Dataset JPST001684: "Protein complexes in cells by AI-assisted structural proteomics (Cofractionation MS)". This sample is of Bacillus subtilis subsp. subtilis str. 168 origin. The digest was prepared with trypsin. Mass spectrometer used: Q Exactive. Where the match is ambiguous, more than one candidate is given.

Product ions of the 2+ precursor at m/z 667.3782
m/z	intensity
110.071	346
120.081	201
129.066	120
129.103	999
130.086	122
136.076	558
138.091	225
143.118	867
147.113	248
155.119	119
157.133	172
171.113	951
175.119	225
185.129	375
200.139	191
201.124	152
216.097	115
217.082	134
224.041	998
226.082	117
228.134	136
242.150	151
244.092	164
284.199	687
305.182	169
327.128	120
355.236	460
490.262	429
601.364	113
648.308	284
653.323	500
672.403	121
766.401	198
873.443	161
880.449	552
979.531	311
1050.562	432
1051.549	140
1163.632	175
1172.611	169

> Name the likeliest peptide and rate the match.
{"AVIAVNLYGQSAK": 0.99}

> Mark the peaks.
129.103: y1-18 | 130.086: y1-17 | 136.076: imm Y | 143.118: a2 | 147.113: y1 | 157.133: int IA-28 | 171.113: b2 | 185.129: int IA | 200.139: y2-18 | 201.124: y2-17 | 216.097: int QS | 228.134: int NL | 284.199: b3 | 305.182: y3 | 355.236: b4 | 490.262: y5 | 653.323: y6 | 766.401: y7 | 880.449: y8 | 979.531: y9 | 1050.562: y10 | 1163.632: y11

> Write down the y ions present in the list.
y1, y3, y5, y6, y7, y8, y9, y10 and y11.

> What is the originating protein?
Putative pyridoxal phosphate-dependent aminotransferase EpsN (epsN, Q795J3), residues 131 to 143.